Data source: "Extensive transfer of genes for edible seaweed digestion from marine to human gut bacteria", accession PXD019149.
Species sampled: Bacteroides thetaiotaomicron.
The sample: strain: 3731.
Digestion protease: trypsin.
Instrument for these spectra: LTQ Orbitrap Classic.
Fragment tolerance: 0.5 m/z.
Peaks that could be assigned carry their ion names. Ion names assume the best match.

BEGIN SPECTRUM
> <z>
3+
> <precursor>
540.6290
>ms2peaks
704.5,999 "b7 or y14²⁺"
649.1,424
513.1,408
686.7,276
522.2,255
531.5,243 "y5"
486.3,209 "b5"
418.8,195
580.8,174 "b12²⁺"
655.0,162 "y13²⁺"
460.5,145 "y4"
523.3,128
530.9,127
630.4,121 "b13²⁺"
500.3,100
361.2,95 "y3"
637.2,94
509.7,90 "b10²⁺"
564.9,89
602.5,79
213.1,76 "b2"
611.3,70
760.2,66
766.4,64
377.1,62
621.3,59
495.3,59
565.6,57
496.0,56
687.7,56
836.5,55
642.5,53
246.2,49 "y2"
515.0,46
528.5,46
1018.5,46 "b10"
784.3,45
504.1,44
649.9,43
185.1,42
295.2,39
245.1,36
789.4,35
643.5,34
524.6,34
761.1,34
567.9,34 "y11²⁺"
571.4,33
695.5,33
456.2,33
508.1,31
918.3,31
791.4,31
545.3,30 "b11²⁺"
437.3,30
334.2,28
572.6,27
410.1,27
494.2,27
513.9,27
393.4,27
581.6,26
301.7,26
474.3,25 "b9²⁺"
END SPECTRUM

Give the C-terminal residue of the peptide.
That is arginine (R).

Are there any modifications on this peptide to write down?
No reportable modification.

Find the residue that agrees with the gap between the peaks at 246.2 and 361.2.
Subtraction gives 115.0, which matches the residue mass of aspartate (D) (115.0).

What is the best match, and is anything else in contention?
1. VIVSSFADKAAAVDAR 99%

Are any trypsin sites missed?
1 missed, following K9.

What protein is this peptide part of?
Cell division protein (BatF92_16480, A0A679HFE1), residues 128 to 143 (other genes whose proteins hold it: 2).